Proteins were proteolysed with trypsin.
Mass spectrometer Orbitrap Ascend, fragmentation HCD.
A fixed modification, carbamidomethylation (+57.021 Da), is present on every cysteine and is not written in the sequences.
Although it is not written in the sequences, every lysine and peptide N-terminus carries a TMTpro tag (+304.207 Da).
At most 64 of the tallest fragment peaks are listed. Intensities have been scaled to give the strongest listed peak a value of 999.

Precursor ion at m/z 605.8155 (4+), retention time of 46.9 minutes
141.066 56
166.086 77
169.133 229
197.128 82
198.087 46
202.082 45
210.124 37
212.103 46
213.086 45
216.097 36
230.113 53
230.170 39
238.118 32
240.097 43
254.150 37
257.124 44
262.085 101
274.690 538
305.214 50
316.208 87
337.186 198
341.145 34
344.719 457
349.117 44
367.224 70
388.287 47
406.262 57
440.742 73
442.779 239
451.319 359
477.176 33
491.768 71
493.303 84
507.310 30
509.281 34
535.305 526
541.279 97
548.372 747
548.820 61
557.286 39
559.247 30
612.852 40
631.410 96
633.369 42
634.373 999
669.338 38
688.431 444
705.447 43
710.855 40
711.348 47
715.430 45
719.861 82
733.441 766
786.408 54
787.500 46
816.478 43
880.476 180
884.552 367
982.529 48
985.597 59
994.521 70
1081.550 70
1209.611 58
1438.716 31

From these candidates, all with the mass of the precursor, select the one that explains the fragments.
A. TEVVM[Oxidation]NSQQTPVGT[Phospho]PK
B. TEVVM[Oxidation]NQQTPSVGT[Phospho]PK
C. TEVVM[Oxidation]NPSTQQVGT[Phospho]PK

Final answer: A, TEVVM[Oxidation]NSQQTPVGT[Phospho]PK. Looking at matched b and y ions, we get 15 for A, 10 for B and 10 for C.

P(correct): 99%
Explained peaks:
- b3, 634.373
- b4, 733.441
- y2, 548.372
- y2++, 274.690
- b2, 535.305
- y4-H3PO4++, 344.719
- y4-H3PO4, 688.431
- y6-H3PO4, 884.552
- y1, 451.319
- y6-H3PO4++, 442.779
- internal PV-CO, 169.133
- b5, 880.476
- internal M[Oxidation]N, 262.085
- y3-H3PO4, 631.410
- y3-H3PO4++, 316.208
- y7-H3PO4++, 493.303
- internal PV, 197.128
- y6++, 491.768
- b6, 994.521
- b7, 1081.550
- y7-H3PO4, 985.597
- b8, 1209.611
- b1, 406.262
- y4, 786.408
- internal QT, 230.113
- tag ion, 305.214
- y6, 982.529
- internal SQ-H2O, 198.087
- y5-H3PO4, 787.500
- internal QT-H2O, 212.103
- internal NS, 202.082
- b4-H2O, 715.430
- internal QQ, 257.124
- internal M[Oxidation]NS, 349.117
- a4, 705.447
- b5-CH4SO, 816.478
- internal PVG, 254.150
- internal SQ, 216.097
- internal M[Oxidation]NSQ, 477.176
- b10, 1438.716
- a2, 507.310